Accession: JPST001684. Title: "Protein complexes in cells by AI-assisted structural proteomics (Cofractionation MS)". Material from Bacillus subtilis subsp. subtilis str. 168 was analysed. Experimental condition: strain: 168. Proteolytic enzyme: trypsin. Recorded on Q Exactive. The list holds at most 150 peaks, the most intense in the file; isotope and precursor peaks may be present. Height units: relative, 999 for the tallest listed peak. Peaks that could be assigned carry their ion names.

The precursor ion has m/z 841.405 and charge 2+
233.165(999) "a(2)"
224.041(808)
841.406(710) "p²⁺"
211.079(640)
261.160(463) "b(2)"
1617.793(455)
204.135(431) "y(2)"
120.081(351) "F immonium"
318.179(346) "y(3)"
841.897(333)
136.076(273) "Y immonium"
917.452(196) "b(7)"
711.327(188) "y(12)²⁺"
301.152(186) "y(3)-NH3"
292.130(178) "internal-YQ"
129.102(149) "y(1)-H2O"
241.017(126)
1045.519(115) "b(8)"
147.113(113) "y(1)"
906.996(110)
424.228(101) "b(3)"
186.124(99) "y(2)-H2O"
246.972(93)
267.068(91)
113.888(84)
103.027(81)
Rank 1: FIYQDHIQM[Oxidation]TANGK
Probability: 0.99
PTMs: oxidation on M9
Formula: C74H112N20O23S
Theoretical neutral mass: 1680.7930 Da
Matched intensity: 63%
Bond coverage: 7 of 13
Source protein: D-alanine--D-alanyl carrier protein ligase (dltA, P39581)
Stretches of unproven order: F1-I2, Q4-I7, M9-A11